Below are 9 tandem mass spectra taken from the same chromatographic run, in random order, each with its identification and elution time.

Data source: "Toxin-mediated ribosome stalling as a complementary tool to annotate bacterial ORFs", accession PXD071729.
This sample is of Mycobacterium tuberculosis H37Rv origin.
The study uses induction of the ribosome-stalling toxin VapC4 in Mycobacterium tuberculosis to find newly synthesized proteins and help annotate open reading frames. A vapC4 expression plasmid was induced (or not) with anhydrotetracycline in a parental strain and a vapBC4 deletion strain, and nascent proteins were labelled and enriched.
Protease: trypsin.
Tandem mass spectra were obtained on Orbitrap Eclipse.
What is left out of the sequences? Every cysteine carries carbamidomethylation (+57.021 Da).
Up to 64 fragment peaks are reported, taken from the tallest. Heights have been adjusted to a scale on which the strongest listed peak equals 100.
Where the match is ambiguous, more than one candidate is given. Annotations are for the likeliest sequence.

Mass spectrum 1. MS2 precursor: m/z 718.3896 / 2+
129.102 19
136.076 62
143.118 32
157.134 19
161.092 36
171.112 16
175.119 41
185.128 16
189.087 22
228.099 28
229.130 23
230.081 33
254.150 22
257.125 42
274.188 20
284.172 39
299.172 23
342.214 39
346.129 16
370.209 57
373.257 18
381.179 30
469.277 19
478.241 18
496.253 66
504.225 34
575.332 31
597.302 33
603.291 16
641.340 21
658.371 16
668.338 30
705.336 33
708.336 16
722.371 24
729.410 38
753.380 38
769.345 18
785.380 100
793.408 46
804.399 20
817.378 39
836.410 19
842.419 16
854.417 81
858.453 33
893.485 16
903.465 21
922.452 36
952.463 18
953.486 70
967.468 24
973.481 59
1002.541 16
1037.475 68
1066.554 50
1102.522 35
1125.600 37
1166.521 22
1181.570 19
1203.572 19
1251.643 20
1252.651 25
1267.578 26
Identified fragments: y2 = 284.172; y4 = 496.253; y5 = 597.302; y6 = 668.338; y7 = 854.417; y8 = 953.486; y12 = 1251.643; b2 = 185.128; b4 = 299.172; b5 = 370.209; y1-H2O = 129.102; y4-H2O = 478.241; y7-H2O = 836.410; a2 = 157.134; a5 = 342.214; internal AGGA = 257.125; y12+i = 1252.651
Plausible peptides:
* IAGGAIVWATPDHK, probability 99%
Probably co-isolated: GLTEDEAM[Oxidation]AMVVR (2+, m/z 719.34): b2 = 171.112; y1 = 175.119; y2 = 274.188; y3 = 373.257; y5 = 575.332; y6 = 722.371; y7 = 793.408; y8 = 922.452; y9 = 1037.475; y10 = 1166.521
Retention time: 68.7 min

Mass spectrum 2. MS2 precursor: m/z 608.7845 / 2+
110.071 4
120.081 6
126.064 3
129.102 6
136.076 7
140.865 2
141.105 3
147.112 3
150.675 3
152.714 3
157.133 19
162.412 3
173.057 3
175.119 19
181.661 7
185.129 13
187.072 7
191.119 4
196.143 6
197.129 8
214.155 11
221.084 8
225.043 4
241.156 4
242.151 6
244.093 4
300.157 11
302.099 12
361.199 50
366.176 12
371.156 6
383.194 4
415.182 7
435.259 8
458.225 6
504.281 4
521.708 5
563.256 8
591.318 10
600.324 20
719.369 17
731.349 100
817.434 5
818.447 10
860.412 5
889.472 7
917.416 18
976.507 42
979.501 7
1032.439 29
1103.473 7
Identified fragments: y1 = 175.119; y2 = 361.199; y4 = 563.256; y6 = 731.349; y6²⁺ = 366.176; y8 = 917.416; y9 = 1032.439; y10 = 1103.473; b2 = 185.129; b3 = 300.157; a2 = 157.133; internal DG = 173.057; internal AD = 187.072; internal ADG = 244.093; internal DGE = 302.099; internal PASD = 371.156
Plausible peptides:
* LADGEPASDWR, probability 99%
Probably co-isolated: QISAVQSSLER (2+, m/z 609.33): b2 = 242.151; y4 = 504.281; y6 = 719.369; y8 = 889.472; y9 = 976.507
Retention time: 52.4 min

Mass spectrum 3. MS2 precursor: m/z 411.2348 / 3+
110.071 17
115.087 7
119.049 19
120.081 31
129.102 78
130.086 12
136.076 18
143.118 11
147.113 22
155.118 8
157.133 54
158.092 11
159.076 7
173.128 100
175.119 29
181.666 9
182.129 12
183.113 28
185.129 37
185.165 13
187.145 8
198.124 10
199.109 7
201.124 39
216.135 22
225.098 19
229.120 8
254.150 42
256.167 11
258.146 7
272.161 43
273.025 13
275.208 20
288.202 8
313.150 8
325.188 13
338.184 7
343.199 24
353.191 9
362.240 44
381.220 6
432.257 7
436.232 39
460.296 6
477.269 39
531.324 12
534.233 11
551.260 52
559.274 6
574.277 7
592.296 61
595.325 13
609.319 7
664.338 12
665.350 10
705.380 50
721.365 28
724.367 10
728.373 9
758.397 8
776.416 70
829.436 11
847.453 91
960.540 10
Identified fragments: y1 = 147.113; y2 = 275.208; y3 = 362.240; y4 = 477.269; y5 = 592.296; y6 = 705.380; y6²⁺ = 353.191; y7 = 776.416; y8 = 847.453; y9 = 960.540; b2 = 185.129; b3 = 272.161; y1-H2O = 129.102; y1-NH3 = 130.086; y8-H2O = 829.436; b3-H2O = 254.150; a2 = 157.133; internal AS = 159.076; internal SL-CO = 173.128; internal SL-H2O = 183.113; internal SK-H2O = 198.124; internal SL = 201.124; internal SK = 216.135; internal LD = 229.120; internal LAA = 256.167; internal ASLA = 343.199
Plausible peptides:
* IASLAALDDSKK, probability 99%
Retention time: 57.3 min

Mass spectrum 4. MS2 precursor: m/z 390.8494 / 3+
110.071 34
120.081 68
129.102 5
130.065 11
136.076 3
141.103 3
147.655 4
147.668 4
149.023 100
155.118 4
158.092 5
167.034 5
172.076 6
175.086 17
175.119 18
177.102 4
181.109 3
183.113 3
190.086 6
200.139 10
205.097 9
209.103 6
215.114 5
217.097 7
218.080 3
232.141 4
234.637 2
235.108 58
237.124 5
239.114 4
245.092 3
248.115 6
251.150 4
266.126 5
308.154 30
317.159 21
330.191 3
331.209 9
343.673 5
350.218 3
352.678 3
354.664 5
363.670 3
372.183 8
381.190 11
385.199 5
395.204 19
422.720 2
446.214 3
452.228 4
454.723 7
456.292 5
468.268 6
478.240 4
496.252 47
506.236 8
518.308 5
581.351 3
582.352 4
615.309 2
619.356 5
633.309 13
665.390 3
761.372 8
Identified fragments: y1 = 175.119; y2 = 232.141; y3 = 395.204; y4 = 496.252; y5 = 633.309; y5²⁺ = 317.159; y6²⁺ = 352.678; y7 = 761.372; y7²⁺ = 381.190; y8²⁺ = 454.723; y1-NH3 = 158.092; y2-NH3 = 215.114; y4-H2O = 478.240; y5-H2O²⁺ = 308.154; y6-H2O²⁺ = 343.673; y7-H2O²⁺ = 372.183; y8-NH3²⁺ = 446.214; b2-H2O = 245.092; a2 = 235.108; internal FG-CO = 177.102; internal AH-CO = 181.109; internal FG = 205.097; internal AH = 209.103; internal HT = 239.114; internal GAH = 266.126; imm(H) = 110.071; imm(F) = 120.081; imm(Y) = 136.076
Plausible peptides:
* DFFGAHTYGR, probability 99%
Retention time: 62.4 min

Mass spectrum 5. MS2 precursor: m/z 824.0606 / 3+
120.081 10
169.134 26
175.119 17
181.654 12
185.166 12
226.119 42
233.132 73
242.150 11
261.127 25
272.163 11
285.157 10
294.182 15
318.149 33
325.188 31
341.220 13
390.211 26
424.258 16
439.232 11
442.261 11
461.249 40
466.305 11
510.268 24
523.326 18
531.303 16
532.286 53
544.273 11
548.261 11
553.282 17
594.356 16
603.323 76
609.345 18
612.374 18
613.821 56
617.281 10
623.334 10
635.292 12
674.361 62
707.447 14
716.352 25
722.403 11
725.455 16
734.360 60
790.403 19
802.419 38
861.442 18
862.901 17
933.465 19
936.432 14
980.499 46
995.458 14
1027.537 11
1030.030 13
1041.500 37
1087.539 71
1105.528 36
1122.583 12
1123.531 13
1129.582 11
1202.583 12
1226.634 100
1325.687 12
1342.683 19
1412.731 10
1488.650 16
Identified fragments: y1 = 175.119; y4 = 531.303; y6 = 790.403; y7 = 861.442; y9 = 1087.539; y9²⁺ = 544.273; y13 = 1488.650; y15²⁺ = 862.901; y16²⁺ = 936.432; y18²⁺ = 1041.500; y20²⁺ = 1105.528; b2 = 261.127; b3 = 318.149; b4-CH4SO = 325.188; a2 = 233.132; internal GAP = 226.119; internal IGA = 242.150; imm(F) = 120.081
Plausible peptides:
* M[Oxidation]IGAPIFHVNGDDPEACVWVAR, probability 99%
Probably co-isolated: VLQTVALPQVNAVPQQGHSVPPVMQAAAAASGR (4+, m/z 823.95): b3 = 341.220; y4 = 390.211; y5 = 461.249; y6 = 532.286; y7 = 603.323; b6 = 612.374; y8 = 674.361; b7 = 725.455; y9 = 802.419; y10 = 933.465; y12 = 1129.582; y13 = 1226.634; y15 = 1412.731
Retention time: 96.7 min

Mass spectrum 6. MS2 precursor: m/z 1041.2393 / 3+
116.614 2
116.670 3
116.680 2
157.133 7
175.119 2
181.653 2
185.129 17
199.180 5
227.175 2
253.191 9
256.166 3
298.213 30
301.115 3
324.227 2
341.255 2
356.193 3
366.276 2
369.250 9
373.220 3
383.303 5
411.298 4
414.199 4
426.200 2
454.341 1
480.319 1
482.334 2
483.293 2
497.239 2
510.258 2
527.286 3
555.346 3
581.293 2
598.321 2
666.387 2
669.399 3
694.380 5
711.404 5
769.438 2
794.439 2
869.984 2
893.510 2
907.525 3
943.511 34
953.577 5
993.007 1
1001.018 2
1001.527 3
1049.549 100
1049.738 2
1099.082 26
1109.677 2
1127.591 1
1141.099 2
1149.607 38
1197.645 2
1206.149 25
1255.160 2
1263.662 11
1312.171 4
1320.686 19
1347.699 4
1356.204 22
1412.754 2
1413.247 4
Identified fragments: y1 = 175.119; y3 = 373.220; y9 = 953.577; y10 = 1109.677; y10²⁺ = 555.346; y12²⁺ = 669.399; y14²⁺ = 769.438; y16²⁺ = 869.984; y17²⁺ = 943.511; y18²⁺ = 1001.018; y19²⁺ = 1049.549; y20²⁺ = 1099.082; y21²⁺ = 1149.607; y22²⁺ = 1206.149; y23²⁺ = 1263.662; y24²⁺ = 1320.686; y25²⁺ = 1356.204; y26²⁺ = 1412.754; b2 = 185.129; b3 = 298.213; b4 = 411.298; b5 = 482.334; b7 = 711.404; y3-NH3 = 356.193; y21-NH3²⁺ = 1141.099; y22-NH3²⁺ = 1197.645; y23-NH3²⁺ = 1255.160; y24-NH3²⁺ = 1312.171; y25-NH3²⁺ = 1347.699; b7-NH3 = 694.380; b9-H2O = 907.525; a2 = 157.133; a4 = 383.303; a5 = 454.341; internal LI-CO = 199.180; internal LI = 227.175; internal AND = 301.115; internal ALIA = 369.250; internal IAND = 414.199; y18²⁺+i = 1001.527; y26²⁺+i = 1413.247
Plausible peptides:
* IALIANDLTVPDFSNAEVERPLAVSLPTR, probability 99%
Retention time: 108.4 min

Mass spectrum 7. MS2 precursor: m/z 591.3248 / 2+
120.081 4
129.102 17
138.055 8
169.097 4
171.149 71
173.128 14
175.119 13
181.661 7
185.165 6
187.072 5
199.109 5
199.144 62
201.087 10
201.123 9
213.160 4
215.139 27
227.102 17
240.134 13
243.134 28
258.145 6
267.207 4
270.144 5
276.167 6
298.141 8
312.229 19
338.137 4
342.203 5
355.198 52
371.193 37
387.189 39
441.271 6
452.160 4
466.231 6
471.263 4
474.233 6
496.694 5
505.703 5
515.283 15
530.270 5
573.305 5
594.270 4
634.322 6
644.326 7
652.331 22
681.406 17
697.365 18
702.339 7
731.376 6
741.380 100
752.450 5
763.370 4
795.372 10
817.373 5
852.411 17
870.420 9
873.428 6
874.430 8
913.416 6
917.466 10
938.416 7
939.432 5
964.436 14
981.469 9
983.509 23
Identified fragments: y4 = 387.189; y5 = 515.283; y5²⁺ = 258.145; y6 = 644.326; y7 = 741.380; y7²⁺ = 371.193; y8 = 870.420; y9 = 983.509; b2 = 199.144; b3 = 312.229; b4 = 441.271; y2-H2O = 201.087; y8-H2O = 852.411; a2 = 171.149; internal PA = 169.097; internal VL-CO = 185.165; internal EP-CO = 199.109; internal VL = 213.160; internal LE-CO = 215.139; internal EP = 227.102; internal LE = 243.134; internal PAE = 298.141; internal VLE = 342.203; internal PEK = 355.198; internal PEKPAE = 652.331
Plausible peptides:
* VVLEPEKPAEA, probability 99%
Retention time: 52.4 min

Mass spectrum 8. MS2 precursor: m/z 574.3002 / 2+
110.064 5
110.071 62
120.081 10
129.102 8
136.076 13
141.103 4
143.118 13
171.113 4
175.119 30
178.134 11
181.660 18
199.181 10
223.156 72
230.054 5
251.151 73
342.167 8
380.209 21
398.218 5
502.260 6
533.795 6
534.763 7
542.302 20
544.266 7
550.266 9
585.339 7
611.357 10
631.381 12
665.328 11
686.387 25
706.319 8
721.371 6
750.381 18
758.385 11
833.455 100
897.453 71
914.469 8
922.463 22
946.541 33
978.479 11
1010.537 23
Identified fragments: y1 = 175.119; y4 = 550.266; y6 = 750.381; y7 = 897.453; y8 = 1010.537; b2 = 251.151; b3 = 398.218; y5-CH4SO = 585.339; y6-CH4SO = 686.387; y7-CH4SO = 833.455; y8-CH4SO = 946.541; b3-H2O = 380.209; a2 = 223.156; prec-CH4SO²⁺ = 542.302; imm(H) = 110.071; imm(F) = 120.081
Plausible peptides:
* HLFTVLM[Oxidation]DR, probability 99%
Retention time: 68.3 min

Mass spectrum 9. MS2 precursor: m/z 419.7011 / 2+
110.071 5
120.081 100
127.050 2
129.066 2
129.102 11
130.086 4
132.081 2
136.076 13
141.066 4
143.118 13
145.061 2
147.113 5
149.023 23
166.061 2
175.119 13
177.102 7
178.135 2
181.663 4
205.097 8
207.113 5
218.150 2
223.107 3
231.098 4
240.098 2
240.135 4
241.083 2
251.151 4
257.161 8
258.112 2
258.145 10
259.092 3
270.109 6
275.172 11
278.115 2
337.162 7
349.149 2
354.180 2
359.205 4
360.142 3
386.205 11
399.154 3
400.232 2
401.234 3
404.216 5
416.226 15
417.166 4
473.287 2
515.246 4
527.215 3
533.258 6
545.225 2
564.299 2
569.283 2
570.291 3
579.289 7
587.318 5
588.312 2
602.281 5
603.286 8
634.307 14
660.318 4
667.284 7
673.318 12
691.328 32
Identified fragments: y1 = 147.113; y2 = 275.172; y3 = 404.216; y4 = 533.258; y5 = 634.307; y6 = 691.328; b2 = 205.097; y1-H2O = 129.102; y1-NH3 = 130.086; y2-H2O = 257.161; y2-NH3 = 258.145; y3-H2O = 386.205; y4-H2O = 515.246; y6-H2O = 673.318; y6-H2O²⁺ = 337.162; a2 = 177.102; internal TE = 231.098; internal EE-H2O = 241.083; internal EE = 259.092; internal TEE = 360.142; internal GTEE = 417.166; imm(F) = 120.081
Plausible peptides:
* FGTEEQK, probability 99%
Retention time: 21.8 min